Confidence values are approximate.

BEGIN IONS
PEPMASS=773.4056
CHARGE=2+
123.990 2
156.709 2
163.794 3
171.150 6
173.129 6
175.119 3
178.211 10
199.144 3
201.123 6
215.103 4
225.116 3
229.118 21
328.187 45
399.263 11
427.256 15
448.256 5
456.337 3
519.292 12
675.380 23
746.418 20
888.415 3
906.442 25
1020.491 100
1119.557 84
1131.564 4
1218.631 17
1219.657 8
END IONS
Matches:
1) LDVVVNC[Carbamidomethyl]AGVATATR (confident)
Monoisotopic mass: 1544.7981 Da
Mass error: -0.9 ppm
Backbone bonds with an ion: 10 of 14
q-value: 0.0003
Source protein: 3-hydroxyacyl-CoA dehydrogenase type-2 (LOC113494026, A0A7E5VID2)
Protein positions: 79-93
Taxon: Trichoplusia ni
Neutral mass: 1544.797 Da
Residues whose order the peaks leave open: L1-D2, G9-V10, T12-T14
Ion assignments:
ion	m/z
VV-CO internal	171.150
y1	175.119
VV internal	199.144
a2	201.123
DV internal	215.103
b2	229.118
b3	328.187
a4	399.263
b4	427.256
y4	448.256
y5	519.292
y7	675.380
y8	746.418
y9	906.442
y10	1020.491
y11	1119.557
y12	1218.631

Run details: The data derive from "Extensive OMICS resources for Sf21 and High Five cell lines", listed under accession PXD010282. The study's record names Spodoptera frugiperda and Trichoplusia ni. Sample details: strain: High Five; material: cells; extract: tryptic peptides, high pH reversed-phase prefractionated; method: MaxQuant Andromeda peak list, HCD FTMS. Digestion of the proteins employed trypsin. The peak lists were processed by MaxQuant, which moves fragments of known charge to their 1+ m/z.